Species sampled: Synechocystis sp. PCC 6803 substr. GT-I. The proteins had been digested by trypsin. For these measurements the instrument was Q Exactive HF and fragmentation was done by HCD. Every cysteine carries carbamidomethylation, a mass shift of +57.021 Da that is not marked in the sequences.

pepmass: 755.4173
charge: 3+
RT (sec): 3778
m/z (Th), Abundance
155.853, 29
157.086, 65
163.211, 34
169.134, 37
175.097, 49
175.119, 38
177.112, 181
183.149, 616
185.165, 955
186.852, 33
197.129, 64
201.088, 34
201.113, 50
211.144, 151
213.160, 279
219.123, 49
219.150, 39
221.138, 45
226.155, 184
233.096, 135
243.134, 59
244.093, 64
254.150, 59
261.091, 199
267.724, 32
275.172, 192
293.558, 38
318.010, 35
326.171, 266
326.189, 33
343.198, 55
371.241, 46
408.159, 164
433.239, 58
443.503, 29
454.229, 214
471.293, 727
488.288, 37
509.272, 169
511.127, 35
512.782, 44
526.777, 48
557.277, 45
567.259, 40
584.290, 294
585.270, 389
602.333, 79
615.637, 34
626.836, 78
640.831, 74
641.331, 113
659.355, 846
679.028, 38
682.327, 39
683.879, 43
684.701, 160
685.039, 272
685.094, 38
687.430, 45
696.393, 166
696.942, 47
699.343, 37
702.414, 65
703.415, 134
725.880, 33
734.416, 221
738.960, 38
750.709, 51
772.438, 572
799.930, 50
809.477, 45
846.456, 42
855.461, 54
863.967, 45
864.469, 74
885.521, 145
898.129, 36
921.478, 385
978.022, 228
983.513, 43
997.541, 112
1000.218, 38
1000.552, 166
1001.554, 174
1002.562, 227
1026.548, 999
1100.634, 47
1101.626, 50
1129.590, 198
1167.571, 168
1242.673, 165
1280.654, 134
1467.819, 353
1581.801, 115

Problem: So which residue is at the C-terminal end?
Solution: Lysine, K.

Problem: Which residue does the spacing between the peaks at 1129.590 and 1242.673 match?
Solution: Between the peaks lies a gap of 113.083, matching leucine or isoleucine (L/I), for which the residue mass is 113.084.

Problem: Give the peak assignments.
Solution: 275.172 -> y3 | 471.293 -> y5 | 602.333 -> y6 | 659.355 -> y7 | 772.438 -> y8 | 885.521 -> y9 | 1000.552 -> y10 | 1129.590 -> y11 | 1242.673 -> y12 | 1467.819 -> y14 | 734.416 -> y14++ | 799.930 -> y15++ | 863.967 -> y16++ | 921.478 -> y17++ | 978.022 -> y18++ | 1026.548 -> y19++ | 684.701 -> y19+++ | 213.160 -> b2 | 185.165 -> a2 | 169.134 -> internal-PV-CO | 183.149 -> internal-IP-CO | 197.129 -> internal-PV | 211.144 -> internal-IP | 226.155 -> internal-PK | 243.134 -> internal-IE | 244.093 -> internal-DQ | 254.150 -> internal-PVG | 326.171 -> internal-PLD | 454.229 -> internal-PLDQ | 585.270 -> internal-PLDQM | 682.327 -> internal-PLDQMP | 696.393 -> internal-PKIEDI | 685.039 -> y19+++ isotope | 864.469 -> y16++ isotope | 1001.554 -> y10 isotope

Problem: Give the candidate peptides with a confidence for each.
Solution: VIPLDQMPKIEDILGMPVGAK
How sure: secure